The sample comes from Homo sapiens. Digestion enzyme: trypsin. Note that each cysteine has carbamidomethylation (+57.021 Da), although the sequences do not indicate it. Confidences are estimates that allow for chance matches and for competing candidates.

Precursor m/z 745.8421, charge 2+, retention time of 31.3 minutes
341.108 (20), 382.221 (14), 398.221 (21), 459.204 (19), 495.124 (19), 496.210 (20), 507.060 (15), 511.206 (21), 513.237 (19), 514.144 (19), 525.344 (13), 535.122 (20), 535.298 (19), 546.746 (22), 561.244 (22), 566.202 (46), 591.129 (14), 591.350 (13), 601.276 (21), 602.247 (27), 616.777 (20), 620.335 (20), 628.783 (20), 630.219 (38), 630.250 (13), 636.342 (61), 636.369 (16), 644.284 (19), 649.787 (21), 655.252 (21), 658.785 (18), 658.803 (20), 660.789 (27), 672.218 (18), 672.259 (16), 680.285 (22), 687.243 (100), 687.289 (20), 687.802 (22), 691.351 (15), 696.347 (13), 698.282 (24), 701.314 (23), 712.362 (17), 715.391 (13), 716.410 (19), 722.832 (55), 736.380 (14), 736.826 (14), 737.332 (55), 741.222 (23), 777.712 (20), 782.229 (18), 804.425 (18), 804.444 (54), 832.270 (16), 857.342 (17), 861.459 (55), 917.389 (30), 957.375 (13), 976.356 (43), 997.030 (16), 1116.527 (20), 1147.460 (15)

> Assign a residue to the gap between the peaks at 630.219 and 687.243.
A difference of 57.024 is observed; it matches glycine (G), residue mass 57.021.

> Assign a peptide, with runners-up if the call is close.
#1 LGGIGHTPAGPY[+79.9663]DGV - 99%

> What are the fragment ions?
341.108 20 ?
382.221 14 ?
398.221 21 ?
459.204 19 ?
495.124 19 ?
496.210 20 ?
507.060 15 ?
511.206 21 ?
513.237 19 ?
514.144 19 ?
525.344 13 ?
535.122 20 ?
535.298 19 b6
546.746 22 ?
561.244 22 ?
566.202 46 int PAGPY[+79.9663]
591.129 14 ?
591.350 13 ?
601.276 21 b12++
602.247 27 ?
616.777 20 ?
620.335 20 ?
628.783 20 ?
630.219 38 y5
630.250 13 ?
636.342 61 b7
636.369 16 ?
644.284 19 ?
649.787 21 b13-H2O++
655.252 21 ?
658.785 18 b13++
658.803 20 ?
660.789 27 y13++
672.218 18 ?
672.259 16 ?
680.285 22 y14-H2O++
687.243 100 y6
687.289 20 b14++
687.802 22 ?
691.351 15 ?
696.347 13 ?
698.282 24 ?
701.314 23 ?
712.362 17 ?
715.391 13 b8-H2O
716.410 19 ?
722.832 55 ?
736.380 14 ?
736.826 14 prec-H2O++
737.332 55 prec-NH3++
741.222 23 ?
777.712 20 ?
782.229 18 ?
804.425 18 ?
804.444 54 b9
832.270 16 ?
857.342 17 ?
861.459 55 b10
917.389 30 ?
957.375 13 ?
976.356 43 ?
997.030 16 ?
1116.527 20 ?
1147.460 15 ?

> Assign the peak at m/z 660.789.
The signal at m/z 660.789 corresponds to y13++, namely the last 13 residues (GIGHTPAGPYDGV), charge 2+.

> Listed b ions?
b6, b7, b9, b10, b12, b13 and b14.

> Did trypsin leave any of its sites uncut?
None were missed.

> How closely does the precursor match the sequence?
The calculated m/z equals 745.8374; accordingly, the error equals +6.3 ppm.